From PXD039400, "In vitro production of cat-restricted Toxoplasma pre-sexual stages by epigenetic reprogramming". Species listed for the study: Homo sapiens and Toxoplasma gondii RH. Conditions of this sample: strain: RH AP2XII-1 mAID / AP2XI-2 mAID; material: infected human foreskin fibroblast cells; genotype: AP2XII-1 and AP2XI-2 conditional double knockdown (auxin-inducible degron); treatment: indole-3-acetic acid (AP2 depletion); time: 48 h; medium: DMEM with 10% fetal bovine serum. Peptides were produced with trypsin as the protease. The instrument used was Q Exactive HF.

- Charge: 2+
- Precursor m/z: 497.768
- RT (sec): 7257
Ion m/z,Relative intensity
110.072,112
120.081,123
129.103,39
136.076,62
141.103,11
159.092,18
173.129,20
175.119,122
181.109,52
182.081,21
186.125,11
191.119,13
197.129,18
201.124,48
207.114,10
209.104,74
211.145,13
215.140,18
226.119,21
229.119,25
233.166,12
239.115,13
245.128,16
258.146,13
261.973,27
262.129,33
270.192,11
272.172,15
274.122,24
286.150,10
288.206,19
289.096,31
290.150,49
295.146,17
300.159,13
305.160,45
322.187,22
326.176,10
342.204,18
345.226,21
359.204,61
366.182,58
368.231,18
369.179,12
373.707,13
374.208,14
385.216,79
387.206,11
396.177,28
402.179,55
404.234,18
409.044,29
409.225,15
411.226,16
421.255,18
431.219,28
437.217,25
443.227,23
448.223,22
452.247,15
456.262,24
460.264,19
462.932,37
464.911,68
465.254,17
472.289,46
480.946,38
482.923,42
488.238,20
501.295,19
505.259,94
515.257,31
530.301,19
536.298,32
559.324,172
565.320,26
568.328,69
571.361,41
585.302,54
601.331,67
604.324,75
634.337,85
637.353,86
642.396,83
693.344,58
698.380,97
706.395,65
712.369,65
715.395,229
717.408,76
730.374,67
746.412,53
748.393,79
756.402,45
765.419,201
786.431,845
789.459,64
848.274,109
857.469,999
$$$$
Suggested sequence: HAAFFVFR (99%)
Mods: none | Chemical formula: C50H67N13O9 | Calculated monoisotopic mass: 993.5185 Da | Intensity explained: 48% | Bonds covered: 7 of 7 | Protein match: TPR domain-containing protein (BN1205_096470, A0A125YM70) | Species: Toxoplasma gondii | Order not fixed by the main ion series: none
Peaks accounted for:
110.072 → immonium H
120.081 → immonium F
175.119 → y1
181.109 → a2
209.104 → b2
262.129 → b3-H2O
290.150 → int AAF
295.146 → int FF
305.160 → y2-NH3
322.187 → y2
366.182 → int AFF
404.234 → y3-NH3
421.255 → y3
437.217 → int AAFF
465.254 → int AFFV
568.328 → y4
715.395 → y5
786.431 → y6
857.469 → y7